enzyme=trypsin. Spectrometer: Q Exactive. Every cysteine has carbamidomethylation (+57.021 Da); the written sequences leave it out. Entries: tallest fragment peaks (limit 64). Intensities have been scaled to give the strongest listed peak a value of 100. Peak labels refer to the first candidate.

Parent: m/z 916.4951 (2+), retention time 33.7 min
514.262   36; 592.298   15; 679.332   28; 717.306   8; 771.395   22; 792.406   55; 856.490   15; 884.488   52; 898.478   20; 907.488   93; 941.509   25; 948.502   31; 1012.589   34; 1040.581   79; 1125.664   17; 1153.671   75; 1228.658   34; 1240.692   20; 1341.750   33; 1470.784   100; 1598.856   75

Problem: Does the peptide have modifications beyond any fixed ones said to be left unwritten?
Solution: The answer is no.

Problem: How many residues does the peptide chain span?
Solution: Residues: 17.

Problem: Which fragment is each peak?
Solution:
y5 592.298
y6 +S 679.332
y7 +L 792.406
y9 +GV 948.502
b4 514.262
b7 +GSL 771.395
b8 +I 884.488
b9 +G 941.509
b10 +V 1040.581
b11 +L 1153.671
b12 +S 1240.692
b13 +T 1341.750
b14 +E 1470.784
b15 +Q 1598.856
a8 856.490
a10 1012.589
a11 1125.664
prec-H2O 2+ 907.488

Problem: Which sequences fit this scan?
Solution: LREDGSLIGVLSTEQSK
Confidence: secure

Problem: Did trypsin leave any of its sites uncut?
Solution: After R2; 1 in total.

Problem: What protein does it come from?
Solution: Carbamoyl phosphate synthase small chain, chloroplastic (CARA, Q9LVW7), residues 175 to 191 (shared; other genes: 3).

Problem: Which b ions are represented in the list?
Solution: b4, b7, b8, b9, b10, b11, b12, b13, b14 and b15.

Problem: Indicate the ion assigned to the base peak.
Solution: The peak at m/z 1470.784 is assigned to b14, which represents the first 14 residues (LREDGSLIGVLSTE), charge 1+.